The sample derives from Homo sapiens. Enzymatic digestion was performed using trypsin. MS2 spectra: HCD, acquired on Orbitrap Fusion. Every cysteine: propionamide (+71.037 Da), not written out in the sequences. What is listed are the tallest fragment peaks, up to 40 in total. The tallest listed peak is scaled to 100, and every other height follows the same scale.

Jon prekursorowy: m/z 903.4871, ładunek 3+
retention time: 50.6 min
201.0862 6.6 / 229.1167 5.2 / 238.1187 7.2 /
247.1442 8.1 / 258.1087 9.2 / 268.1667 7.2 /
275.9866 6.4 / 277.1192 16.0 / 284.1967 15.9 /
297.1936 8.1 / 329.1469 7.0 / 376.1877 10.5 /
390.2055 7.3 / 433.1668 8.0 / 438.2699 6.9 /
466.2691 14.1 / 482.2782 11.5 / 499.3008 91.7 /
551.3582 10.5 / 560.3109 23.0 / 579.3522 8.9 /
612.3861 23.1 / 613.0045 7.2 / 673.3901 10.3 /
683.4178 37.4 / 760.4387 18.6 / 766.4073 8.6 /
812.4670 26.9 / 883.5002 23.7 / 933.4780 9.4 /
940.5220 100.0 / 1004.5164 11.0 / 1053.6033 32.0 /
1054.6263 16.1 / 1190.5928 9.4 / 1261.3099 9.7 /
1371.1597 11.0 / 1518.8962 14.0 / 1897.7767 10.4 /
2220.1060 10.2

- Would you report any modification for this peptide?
  No, none.

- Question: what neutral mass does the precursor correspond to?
  2707.439 Da, from (m/z − 1.00728) × 3.

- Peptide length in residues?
  Residues: 27.

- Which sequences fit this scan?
  1) AIVFEIMEAGEPTGPILGAEALPGGLR (very strong, 99%)

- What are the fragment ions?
  internal-EA	201.0862
internal-VF	247.1442
internal-EAG	258.1087
internal-GPI	268.1667
internal-FE	277.1192
b3	284.1967
internal-GAEA	329.1469
internal-VFE	376.1877
internal-FEI	390.2055
internal-PTGPI	466.2691
y5-NH3	482.2782
y5	499.3008
b5	560.3109
internal-PTGPIL	579.3522
y6	612.3861
b6	673.3901
y7	683.4178
y8	812.4670
y9	883.5002
b8	933.4780
y10	940.5220
b9	1004.5164
y11	1053.6033
b11	1190.5928

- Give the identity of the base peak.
  The signal at m/z 940.5220 corresponds to y10, namely the last 10 residues (GAEALPGGLR), charge 1+.

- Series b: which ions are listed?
  b3, b5, b6, b8, b9 and b11.

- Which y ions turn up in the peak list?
  y5, y6, y7, y8, y9, y10 and y11.

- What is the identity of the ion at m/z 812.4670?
  The annotation at m/z 812.4670 is y8, which stands for the last 8 residues (EALPGGLR), charge 1+.